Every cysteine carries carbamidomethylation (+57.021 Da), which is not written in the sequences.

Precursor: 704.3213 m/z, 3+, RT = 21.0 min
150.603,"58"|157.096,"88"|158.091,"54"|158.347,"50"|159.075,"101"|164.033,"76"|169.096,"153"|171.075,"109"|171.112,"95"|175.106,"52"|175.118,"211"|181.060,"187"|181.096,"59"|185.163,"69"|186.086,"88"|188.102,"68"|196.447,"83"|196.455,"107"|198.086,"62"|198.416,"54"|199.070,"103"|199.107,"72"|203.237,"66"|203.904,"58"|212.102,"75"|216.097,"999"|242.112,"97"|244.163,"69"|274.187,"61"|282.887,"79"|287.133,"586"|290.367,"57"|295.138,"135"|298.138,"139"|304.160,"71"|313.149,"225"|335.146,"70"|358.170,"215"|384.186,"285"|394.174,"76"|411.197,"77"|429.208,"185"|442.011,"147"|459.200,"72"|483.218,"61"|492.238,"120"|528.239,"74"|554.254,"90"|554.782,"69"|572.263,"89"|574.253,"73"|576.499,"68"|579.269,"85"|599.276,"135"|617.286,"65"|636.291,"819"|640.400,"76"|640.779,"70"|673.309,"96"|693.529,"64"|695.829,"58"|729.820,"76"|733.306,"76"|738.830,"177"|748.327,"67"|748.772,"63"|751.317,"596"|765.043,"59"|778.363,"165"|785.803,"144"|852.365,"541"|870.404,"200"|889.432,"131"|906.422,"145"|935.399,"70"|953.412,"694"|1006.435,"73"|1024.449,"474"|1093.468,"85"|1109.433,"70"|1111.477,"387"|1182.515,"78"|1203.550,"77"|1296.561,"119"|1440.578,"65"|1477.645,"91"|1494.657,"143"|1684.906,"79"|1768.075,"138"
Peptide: SQAAASTPTNASATTDGSSTER
How sure: 0.99
Modifications: none | Calculated mass: 2109.9410 Da | Explained intensity: 65% | Bond coverage: 17 of 21 | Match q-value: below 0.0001 | Order not shown by the fragments: S1-Q2, S6-T7, P8-T9, S19-T20
Annotated peaks: b2+ at 216.097; y6+ at 636.291; y9+ at 953.412; y7+ at 751.317; b3+ at 287.133; y8+ at 852.365; y10+ at 1024.449; y11+ at 1111.477; internal PTNA at 384.186; internal PTN at 313.149; b4+ at 358.170; y1+ at 175.118; b5+ at 429.208; y15-H2O++ at 738.830; y15+ at 1494.657; internal PTN-H2O at 295.138; b7-H2O+ at 599.276; y4+ at 492.238; y13+ at 1296.561; b2-NH3+ at 199.070; internal AS at 159.075; internal TP-CO at 171.112; internal NA at 186.086; y11-H2O+ at 1093.468; y5+ at 579.269; y12+ at 1182.515; b5-H2O+ at 411.197; y7-H2O+ at 733.306; y10-H2O+ at 1006.435; internal TP at 199.107; y2+ at 304.160; y9-H2O+ at 935.399; a2+ at 188.102; b7+ at 617.286; b2-H2O+ at 198.086; internal TP-H2O at 181.096; y1-NH3+ at 158.091

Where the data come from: The biological material was derived from Sparus aurata. Conditions of this sample: material: skin mucus; treatment: repeated net-handling. Protease: trypsin. Note that the instrument was Q Exactive.